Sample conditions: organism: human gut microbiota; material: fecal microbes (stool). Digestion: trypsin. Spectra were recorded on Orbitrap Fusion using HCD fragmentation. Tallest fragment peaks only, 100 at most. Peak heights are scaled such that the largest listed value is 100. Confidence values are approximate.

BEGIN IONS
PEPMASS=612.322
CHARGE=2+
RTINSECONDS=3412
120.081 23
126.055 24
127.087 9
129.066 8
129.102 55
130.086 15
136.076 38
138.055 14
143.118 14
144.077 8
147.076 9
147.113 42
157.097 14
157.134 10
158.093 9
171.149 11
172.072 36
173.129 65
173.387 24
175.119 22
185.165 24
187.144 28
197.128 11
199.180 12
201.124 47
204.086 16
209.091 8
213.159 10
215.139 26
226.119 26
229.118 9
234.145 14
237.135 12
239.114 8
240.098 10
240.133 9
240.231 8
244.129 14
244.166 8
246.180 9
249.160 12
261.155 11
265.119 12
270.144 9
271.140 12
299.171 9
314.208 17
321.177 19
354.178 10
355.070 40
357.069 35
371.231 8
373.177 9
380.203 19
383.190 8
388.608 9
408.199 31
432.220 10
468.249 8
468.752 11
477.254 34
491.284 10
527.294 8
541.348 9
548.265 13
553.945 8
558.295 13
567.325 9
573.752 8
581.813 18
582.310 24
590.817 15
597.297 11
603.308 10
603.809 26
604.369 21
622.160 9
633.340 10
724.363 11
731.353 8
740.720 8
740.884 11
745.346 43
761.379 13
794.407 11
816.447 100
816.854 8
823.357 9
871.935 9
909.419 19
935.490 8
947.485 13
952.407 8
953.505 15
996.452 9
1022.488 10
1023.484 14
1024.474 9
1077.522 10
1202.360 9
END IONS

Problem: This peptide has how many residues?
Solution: Its length is 11 residues.

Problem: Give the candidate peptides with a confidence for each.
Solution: [Carbamyl]-QVHPDIGISSK
Chance of being right: 90%

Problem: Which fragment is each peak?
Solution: 129.102 [y1-H2O], 130.086 [y1-NH3], 144.077 [a1], 147.113 [y1], 172.072 [b1], 234.145 [y2], 271.140 [b2], 321.177 [y3], 371.231 [int(IGIS)], 380.203 [a3], 383.190 [int(PDIG)], 408.199 [b3], 468.249 [y9-H2O 2+], 477.254 [y9 2+], 491.284 [y5], 603.809 [precursor-NH3 2+], 604.369 [y6], 816.447 [y8], 935.490 [y9-H2O], 953.505 [y9], 1077.522 [b10]

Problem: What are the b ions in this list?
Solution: b1, b2, b3 and b10.

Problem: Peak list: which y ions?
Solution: y1, y2, y3, y5, y6, y8 and y9.

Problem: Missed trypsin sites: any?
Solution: Missed sites: 0.

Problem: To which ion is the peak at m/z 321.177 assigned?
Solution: m/z: 321.177 | Ion: y3 | Description: the last 3 residues (SSK), charge 1+